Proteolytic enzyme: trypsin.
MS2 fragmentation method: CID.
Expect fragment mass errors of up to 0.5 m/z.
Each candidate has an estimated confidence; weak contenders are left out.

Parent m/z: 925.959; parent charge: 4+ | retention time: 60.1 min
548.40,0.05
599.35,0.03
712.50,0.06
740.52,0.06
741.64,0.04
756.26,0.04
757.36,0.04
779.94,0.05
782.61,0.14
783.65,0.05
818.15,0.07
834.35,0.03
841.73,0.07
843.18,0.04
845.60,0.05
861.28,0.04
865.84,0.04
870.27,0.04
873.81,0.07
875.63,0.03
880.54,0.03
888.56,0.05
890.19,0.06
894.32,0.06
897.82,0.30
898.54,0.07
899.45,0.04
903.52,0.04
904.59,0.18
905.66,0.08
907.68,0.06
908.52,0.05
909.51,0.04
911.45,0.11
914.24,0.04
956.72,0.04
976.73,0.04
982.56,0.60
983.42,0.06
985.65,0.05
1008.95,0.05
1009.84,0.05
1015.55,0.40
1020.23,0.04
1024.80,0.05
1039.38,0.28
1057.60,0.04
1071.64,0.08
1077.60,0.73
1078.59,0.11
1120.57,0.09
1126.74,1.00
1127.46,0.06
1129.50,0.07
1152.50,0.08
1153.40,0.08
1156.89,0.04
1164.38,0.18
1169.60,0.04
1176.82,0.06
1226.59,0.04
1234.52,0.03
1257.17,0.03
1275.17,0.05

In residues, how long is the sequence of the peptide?
A total of 32 residues.

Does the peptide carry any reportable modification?
No, nothing to report.

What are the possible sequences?
1) NPLFDAVFSMQNANIKDLTMKGIQLEPHPFER: 0.99

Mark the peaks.
548.40 = y4, 782.61 = y6, 783.65 = y6 isotope, 904.59 = b8, 905.66 = b8 isotope, 911.45 = y7, 982.56 = y25+++, 1015.55 = y26+++, 1020.23 = y17++, 1071.64 = y28-H2O+++ or y28-NH3+++, 1077.60 = y28+++, 1152.50 = y9, 1164.38 = y30+++

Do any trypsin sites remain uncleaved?
2 found, after K16 and K21.

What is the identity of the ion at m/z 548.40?
m/z 548.40 is y4: the last 4 residues (PFER), charge 1+.

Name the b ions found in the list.
b8.